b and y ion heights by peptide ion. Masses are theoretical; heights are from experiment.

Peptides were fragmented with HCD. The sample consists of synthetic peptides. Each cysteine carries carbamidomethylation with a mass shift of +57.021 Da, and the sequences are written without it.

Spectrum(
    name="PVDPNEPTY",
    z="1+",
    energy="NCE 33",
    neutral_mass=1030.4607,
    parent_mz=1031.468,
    mz=[850.394, 835.347, 749.346, 720.320, 652.294, 623.267, 523.251, 509.224, 409.208, 380.182, 312.155, 283.129, 197.128, 182.081],
    intensity=[50, 80, 50, 490, 959, 20, 260, 110, 120, 999, 949, 290, 80, 30],
    ann=["b8", "y7", "b7", "y6", "b6", "y5", "b5", "y4", "b4", "y3", "b3", "y2", "b2", "y1"]
)

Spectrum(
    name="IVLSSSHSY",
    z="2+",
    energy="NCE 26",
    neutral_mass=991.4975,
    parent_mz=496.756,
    mz=[879.421, 780.352, 667.268, 580.236, 493.204, 406.172, 390.680, 326.244, 213.160],
    intensity=[120, 999, 290, 70, 20, 40, 30, 40, 440],
    ann=["y8", "y7", "y6", "y5", "y4", "y3", "y7++", "b3", "b2"]
)

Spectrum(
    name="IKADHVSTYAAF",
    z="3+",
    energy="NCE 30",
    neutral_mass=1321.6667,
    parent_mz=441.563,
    mz=[1086.558, 1015.521, 852.457, 751.410, 664.378, 579.301, 565.309, 543.783, 508.264, 426.732, 376.208, 332.692, 242.186, 237.123, 166.086],
    intensity=[50, 50, 50, 10, 30, 20, 40, 140, 140, 70, 10, 10, 20, 170, 999],
    ann=["b10", "b9", "b8", "b7", "b6", "b11++", "b5", "b10++", "b9++", "b8++", "b7++", "b6++", "b2", "y2", "y1"]
)

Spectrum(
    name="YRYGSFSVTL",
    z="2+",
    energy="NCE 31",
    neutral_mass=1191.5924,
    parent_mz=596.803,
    mz=[1061.505, 960.457, 861.389, 774.357, 627.289, 540.257, 531.256, 480.732, 431.198, 387.682, 320.172, 233.150, 132.102],
    intensity=[160, 859, 799, 220, 80, 20, 210, 10, 80, 10, 50, 999, 270],
    ann=["b9", "b8", "b7", "b6", "b5", "b4", "b9++", "b8++", "b7++", "b6++", "b2", "y2", "y1"]
)

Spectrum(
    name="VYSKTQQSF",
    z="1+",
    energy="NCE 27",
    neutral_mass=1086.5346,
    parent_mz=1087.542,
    mz=[988.473, 922.463, 835.431, 825.410, 738.378, 707.372, 610.283, 579.314, 509.235, 478.266, 381.177, 350.171, 263.139, 253.118],
    intensity=[150, 619, 999, 879, 450, 909, 150, 699, 90, 320, 80, 140, 180, 70],
    ann=["y8", "b8", "b7", "y7", "y6", "b6", "y5", "b5", "y4", "b4", "y3", "b3", "b2", "y2"]
)

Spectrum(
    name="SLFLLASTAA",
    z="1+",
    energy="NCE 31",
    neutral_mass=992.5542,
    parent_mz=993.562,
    mz=[732.429, 645.397, 574.360, 461.276, 348.192, 201.123],
    intensity=[40, 270, 310, 699, 999, 210],
    ann=["b7", "b6", "b5", "b4", "b3", "b2"]
)

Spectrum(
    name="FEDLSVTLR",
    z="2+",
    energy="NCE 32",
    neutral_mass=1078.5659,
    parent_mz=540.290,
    mz=[932.505, 803.462, 688.435, 575.351, 488.319, 392.145, 389.251, 288.203, 277.118, 175.119],
    intensity=[250, 999, 290, 490, 120, 290, 120, 30, 220, 110],
    ann=["y8", "y7", "y6", "y5", "y4", "b3", "y3", "y2", "b2", "y1"]
)

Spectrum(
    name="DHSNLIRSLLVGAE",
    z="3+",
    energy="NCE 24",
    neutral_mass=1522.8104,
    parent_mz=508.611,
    mz=[1149.637, 1036.553, 688.886, 653.367, 624.857, 575.322, 567.252, 518.780, 462.238, 375.187, 276.119, 253.093, 219.098, 148.060],
    intensity=[20, 20, 440, 999, 390, 619, 20, 290, 30, 40, 110, 50, 140, 619],
    ann=["b10", "b9", "b13++", "b12++", "b11++", "b10++", "b5", "b9++", "b8++", "y4", "y3", "b2", "y2", "y1"]
)

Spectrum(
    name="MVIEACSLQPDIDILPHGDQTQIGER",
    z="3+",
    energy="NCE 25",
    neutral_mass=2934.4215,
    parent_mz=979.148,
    mz=[1350.676, 1296.622, 1288.130, 1237.592, 1232.100, 1196.582, 1116.566, 1073.050, 1032.485, 1016.508, 952.479, 904.427, 846.439, 831.432, 791.343, 732.384, 704.311, 619.300, 544.280, 473.243, 344.200, 231.116, 175.119],
    intensity=[34, 103, 34, 241, 276, 241, 293, 155, 121, 207, 999, 103, 69, 34, 69, 17, 34, 155, 103, 121, 138, 327, 34],
    ann=["y12", "y23++", "b23++", "y11", "y22++", "y21++", "y20++", "y19++", "b9", "y18++", "y17++", "b8", "y15++", "y7", "b7", "y13++", "b6", "y11++", "b5", "b4", "b3", "b2", "y1"]
)